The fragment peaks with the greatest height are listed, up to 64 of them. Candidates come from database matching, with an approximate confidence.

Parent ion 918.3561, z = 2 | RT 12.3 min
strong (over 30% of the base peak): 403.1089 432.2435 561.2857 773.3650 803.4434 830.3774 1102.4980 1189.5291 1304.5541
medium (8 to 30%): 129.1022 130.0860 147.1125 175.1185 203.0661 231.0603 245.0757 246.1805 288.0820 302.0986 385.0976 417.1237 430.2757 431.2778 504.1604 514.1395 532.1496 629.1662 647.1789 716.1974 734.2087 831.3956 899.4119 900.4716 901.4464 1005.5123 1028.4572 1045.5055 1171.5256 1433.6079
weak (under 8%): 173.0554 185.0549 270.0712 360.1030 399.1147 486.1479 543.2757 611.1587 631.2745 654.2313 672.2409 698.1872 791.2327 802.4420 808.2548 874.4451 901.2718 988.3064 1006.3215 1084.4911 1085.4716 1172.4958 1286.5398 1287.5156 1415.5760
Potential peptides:
- DDGDEDSGQSGPDEGEVK (99%)
Mods: none
Mass error: -0.0 ppm
Matched intensity: 69%
Peptide ends: one end was not made by the enzyme
Peak assignments:
- 129.1022: y1-H2O
- 130.0860: y1-NH3
- 147.1125: y1
- 173.0554: int(DG)
- 203.0661: a2
- 231.0603: b2
- 245.0757: int(DE)
- 246.1805: y2
- 270.0712: b3-H2O
- 288.0820: b3
- 302.0986: int(GDE)
- 360.1030: int(DED)
- 385.0976: b4-H2O
- 403.1089: b4
- 417.1237: int(DGDE)
- 432.2435: y4
- 514.1395: b5-H2O
- 532.1496: b5
- 543.2757: y5-H2O
- 561.2857: y5
- 629.1662: b6-H2O
- 647.1789: b6
- 716.1974: b7-H2O
- 734.2087: b7
- 773.3650: y7
- 791.2327: b8
- 899.4119: y9-H2O
- 901.2718: b9-H2O
- 988.3064: b10-H2O
- 1006.3215: b10
- 1028.4572: y10-NH3
- 1084.4911: y11-H2O
- 1085.4716: y11-NH3
- 1102.4980: y11
- 1171.5256: y12-H2O
- 1172.4958: y12-NH3
- 1189.5291: y12
- 1286.5398: y13-H2O
- 1304.5541: y13
- 1415.5760: y14-H2O
- 1433.6079: y14

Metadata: The protease here was trypsin. Spectra were acquired by HCD fragmentation.